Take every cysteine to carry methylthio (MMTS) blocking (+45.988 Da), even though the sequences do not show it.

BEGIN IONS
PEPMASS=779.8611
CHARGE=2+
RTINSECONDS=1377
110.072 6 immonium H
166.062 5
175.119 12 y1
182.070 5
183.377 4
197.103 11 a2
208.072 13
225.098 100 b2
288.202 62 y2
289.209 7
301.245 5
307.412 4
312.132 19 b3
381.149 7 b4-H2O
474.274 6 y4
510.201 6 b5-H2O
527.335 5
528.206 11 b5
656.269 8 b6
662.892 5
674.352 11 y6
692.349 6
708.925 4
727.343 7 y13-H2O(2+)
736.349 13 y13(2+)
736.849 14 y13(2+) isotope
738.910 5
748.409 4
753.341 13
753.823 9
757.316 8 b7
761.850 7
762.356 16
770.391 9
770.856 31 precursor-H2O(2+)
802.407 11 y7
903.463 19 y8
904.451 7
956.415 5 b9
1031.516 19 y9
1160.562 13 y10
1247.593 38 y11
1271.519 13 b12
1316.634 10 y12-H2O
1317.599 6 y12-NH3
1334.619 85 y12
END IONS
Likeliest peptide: SHSSEQTQAEADLR
Probability correct: 99%
Elemental formula: C61H99N21O27; Precursor mass error: +3.7 ppm; Intensity explained: 80%; Cleavages seen: 12 of 13; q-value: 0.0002; From protein: Cingulin-like 1 (Cgnl1, A0ABK0LKA5); Location: 803-816; Species: Rattus norvegicus; Measured neutral mass: 1557.708 Da

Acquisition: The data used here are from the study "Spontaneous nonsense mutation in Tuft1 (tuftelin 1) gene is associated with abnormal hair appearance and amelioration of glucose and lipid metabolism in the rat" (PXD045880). The sample comes from Rattus norvegicus. The proteins were cleaved with trypsin. The instrument in this experiment was Orbitrap Exploris 480; ions were fragmented by HCD.